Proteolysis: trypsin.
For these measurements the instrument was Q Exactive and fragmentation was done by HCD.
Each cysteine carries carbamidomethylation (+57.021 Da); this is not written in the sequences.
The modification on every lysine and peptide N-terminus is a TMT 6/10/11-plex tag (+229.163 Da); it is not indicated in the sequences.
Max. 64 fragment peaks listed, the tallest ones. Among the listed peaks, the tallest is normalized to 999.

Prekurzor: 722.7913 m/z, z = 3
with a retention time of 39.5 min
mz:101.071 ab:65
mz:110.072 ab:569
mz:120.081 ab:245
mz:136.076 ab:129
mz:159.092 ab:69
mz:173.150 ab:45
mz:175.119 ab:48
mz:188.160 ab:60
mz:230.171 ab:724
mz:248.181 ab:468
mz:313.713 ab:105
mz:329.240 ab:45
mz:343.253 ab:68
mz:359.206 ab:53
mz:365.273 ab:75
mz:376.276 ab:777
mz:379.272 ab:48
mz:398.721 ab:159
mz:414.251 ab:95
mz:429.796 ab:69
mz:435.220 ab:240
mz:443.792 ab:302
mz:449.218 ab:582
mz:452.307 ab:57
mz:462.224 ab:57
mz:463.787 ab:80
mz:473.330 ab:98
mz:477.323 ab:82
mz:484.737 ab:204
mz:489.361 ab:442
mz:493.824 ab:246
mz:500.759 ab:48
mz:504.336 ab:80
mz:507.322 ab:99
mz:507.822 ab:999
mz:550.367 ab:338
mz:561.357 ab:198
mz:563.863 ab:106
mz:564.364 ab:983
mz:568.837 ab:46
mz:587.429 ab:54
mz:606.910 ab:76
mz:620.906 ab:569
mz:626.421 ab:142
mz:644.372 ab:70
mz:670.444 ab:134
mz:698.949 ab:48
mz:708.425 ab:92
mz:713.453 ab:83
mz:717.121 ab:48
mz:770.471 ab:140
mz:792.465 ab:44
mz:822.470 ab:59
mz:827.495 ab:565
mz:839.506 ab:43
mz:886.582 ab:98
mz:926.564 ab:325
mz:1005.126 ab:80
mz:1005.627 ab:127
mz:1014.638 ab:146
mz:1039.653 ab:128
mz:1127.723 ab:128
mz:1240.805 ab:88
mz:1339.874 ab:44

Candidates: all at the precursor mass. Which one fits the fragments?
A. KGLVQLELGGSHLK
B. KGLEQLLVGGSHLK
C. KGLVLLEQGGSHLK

B, sequence KGLEQLLVGGSHLK. How many b and y ions match? 14 for A, 25 for B and 14 for C.

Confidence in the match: 99%
Labelled peaks: b5^2 (507.822); b6^2 (564.364); y1 (376.276); tag ion (230.171); H immonium (110.072); b7^2 (620.906); y6 (827.495); y2 (489.361); y7 (926.564); b4^2 (443.792); b5 (1014.638); y3 (626.421); y5 (770.471); b8^2 (670.444); b6 (1127.723); y8 (1039.653); y3^2 (313.713); b4 (886.582); y6^2 (414.251); b7 (1240.805); y4 (713.453); y7^2 (463.787); Q immonium (101.071); b1 (587.429); b9^2 (698.949); precursor-17^3 (717.121); b3^2 (379.272); b8 (1339.874); b12^2 (839.506)